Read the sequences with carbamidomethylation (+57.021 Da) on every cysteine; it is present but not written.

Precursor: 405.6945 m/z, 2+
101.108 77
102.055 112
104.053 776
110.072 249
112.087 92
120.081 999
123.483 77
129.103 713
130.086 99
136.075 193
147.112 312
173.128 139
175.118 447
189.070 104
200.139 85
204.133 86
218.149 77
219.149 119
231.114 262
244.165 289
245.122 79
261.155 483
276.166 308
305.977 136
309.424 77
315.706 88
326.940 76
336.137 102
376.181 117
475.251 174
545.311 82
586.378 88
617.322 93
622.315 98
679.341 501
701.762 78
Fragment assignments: 147.112 (y1 +K) | 261.155 (y2 +N) | 376.181 (y3 +D) | 475.251 (y4 +V) | 622.315 (y5 +F) | 679.341 (y6 +G) | 189.070 (b2 +MG) | 336.137 (b3 +F) | 129.103 (y1-H2O) | 130.086 (y1-NH3) | 101.108 (Imm-K) | 104.053 (Imm-M) | 120.081 (Imm-F)
Leading candidate: MGFVDNK (confident)
PTMs: none; Molecular formula: C35H55N9O11S; From protein: Dipeptidyl peptidase 4 (DPP4, P27487); Position in protein: 616-622; Observed mass: 809.374 Da; Order not fixed by the main ion series: none

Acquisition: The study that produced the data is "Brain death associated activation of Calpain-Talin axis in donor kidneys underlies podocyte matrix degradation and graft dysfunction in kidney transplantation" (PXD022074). Taxon: Homo sapiens. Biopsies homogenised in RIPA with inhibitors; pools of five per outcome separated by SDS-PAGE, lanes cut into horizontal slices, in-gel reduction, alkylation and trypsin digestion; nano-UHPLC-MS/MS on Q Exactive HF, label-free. Sample conditions: run type: fraction series; material: kidney cortex biopsy, pooled; fraction: gel slice 07. Enzymatic digestion was performed using trypsin. Mass spectrometer used: Q Exactive HF.